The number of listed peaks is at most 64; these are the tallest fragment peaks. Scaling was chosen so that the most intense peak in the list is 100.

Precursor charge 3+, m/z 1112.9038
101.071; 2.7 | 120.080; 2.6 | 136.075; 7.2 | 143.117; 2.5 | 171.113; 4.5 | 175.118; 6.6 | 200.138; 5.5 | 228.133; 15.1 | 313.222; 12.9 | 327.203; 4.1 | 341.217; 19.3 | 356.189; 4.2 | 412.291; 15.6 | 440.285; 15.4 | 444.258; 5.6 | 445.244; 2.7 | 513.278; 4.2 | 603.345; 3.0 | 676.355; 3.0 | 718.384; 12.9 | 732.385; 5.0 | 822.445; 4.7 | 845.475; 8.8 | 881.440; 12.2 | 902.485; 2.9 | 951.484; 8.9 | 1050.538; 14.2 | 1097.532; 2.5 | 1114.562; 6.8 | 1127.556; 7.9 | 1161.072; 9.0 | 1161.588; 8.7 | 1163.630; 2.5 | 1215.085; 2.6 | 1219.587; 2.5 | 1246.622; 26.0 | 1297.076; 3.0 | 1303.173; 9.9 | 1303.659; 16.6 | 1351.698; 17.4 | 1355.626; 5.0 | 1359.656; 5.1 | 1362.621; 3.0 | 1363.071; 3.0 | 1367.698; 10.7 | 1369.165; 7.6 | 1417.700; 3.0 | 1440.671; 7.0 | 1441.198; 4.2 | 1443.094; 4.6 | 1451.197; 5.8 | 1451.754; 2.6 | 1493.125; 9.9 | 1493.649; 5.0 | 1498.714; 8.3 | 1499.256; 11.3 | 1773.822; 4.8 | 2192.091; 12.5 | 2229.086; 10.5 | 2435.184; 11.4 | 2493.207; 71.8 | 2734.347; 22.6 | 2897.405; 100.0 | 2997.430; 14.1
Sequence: GLGLVYELGNEQDQQELVSTLVETLM[Oxidation]TGKR
Confidence: near certain, 99%
Calculated mass: 3335.6919 Da | Backbone bonds with an ion: 17 of 29 | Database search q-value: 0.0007 | Measured neutral mass: 3335.690 Da | Order not shown by the fragments: G1-L2, Q12-E16, L17-V18, S19-T20, T24-K29
Fragment ions:
- 101.071: imm Q
- 136.075: imm Y
- 143.117: a2
- 171.113: b2
- 175.118: y1
- 200.138: a3
- 228.133: b3
- 313.222: a4
- 341.217: b4
- 412.291: a5
- 440.285: b5
- 444.258: y4-17
- 603.345: b6
- 676.355: y12^2
- 732.385: b7
- 822.445: y7
- 845.475: b8
- 902.485: b9
- 951.484: y8
- 1050.538: y9
- 1127.556: b11-18
- 1161.072: y20^2
- 1163.630: y10
- 1246.622: y22^2
- 1303.173: y23^2
- 1351.698: y12
- 1367.698: y24^2
- 1440.671: y25-17^2
- 1498.714: b14-18
- 1773.822: b16
- 2192.091: y19
- 2435.184: y21
- 2734.347: y24
- 2897.405: y25

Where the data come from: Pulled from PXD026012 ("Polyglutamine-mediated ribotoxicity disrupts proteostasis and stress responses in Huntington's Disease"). Species in the dataset: Homo sapiens and Mus musculus. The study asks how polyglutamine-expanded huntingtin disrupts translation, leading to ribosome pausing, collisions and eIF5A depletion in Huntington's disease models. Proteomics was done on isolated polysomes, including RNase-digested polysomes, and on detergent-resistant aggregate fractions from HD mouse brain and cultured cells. Polysome or detergent-resistant aggregate proteins precipitated with methanol-chloroform, reduced, alkylated and trypsin digested in urea. Peptides were separated by nanoLC on a C18 EASY-Spray column and analysed by data-dependent MS/MS on a Q Exactive Plus or Orbitrap Elite. Sample details: method: HCD, Orbitrap MS/MS peak list (MaxQuant). The enzyme used for digestion was trypsin. The software merged each recognised isotope cluster into one peak at charge 1.